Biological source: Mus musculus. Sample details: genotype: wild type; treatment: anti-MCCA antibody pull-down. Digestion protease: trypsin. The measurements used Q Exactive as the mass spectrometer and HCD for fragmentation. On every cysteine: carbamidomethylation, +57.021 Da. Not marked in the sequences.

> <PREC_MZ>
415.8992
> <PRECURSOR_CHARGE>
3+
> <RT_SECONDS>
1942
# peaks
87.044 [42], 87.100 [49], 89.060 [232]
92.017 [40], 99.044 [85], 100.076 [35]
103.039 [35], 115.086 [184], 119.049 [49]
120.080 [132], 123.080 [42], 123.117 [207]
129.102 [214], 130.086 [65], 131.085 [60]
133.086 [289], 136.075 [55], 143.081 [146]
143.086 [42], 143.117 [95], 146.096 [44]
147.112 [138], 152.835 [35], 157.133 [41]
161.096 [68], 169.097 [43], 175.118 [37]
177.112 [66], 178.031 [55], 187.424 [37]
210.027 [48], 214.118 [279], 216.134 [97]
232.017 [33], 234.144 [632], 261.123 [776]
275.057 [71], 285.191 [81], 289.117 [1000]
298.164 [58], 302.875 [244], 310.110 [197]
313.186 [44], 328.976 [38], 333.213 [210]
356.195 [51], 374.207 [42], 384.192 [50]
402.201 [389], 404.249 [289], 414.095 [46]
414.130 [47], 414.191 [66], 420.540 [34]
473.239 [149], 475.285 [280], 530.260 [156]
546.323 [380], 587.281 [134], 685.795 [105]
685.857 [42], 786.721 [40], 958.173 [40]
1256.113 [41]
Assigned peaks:
y1 +K: 147.11
y2 +S: 234.14
y3 +V: 333.21
y4 +A: 404.25
y5 +A: 475.29
y6 +A: 546.32
b2 +(+26)-DF: 289.12
b3 +L: 402.20
b4 +A: 473.24
b5 +G: 530.26
b6 +G: 587.28
y1-H2O: 129.10
y1-NH3: 130.09
y2-H2O: 216.13
b3-H2O: 384.19
a2: 261.12
a3: 374.21
int. AA-CO: 115.09
int. AA: 143.08
int. AAA: 214.12
int. GIAA: 313.19
immonium F: 120.08
Possible peptides:
#1 (+26)-DFLAGGIAAAVSK, highly likely, 90%
Calculated monoisotopic mass: 1244.6765 Da; Precursor mass error: -0.6 ppm; Matched intensity: 65%; Backbone bonds with an ion: 11 of 12; From protein: ADP/ATP translocase 1 (Slc25a4, P48962); Location: 11-23; Organism: Mus musculus; Order not shown by the fragments: D1-F2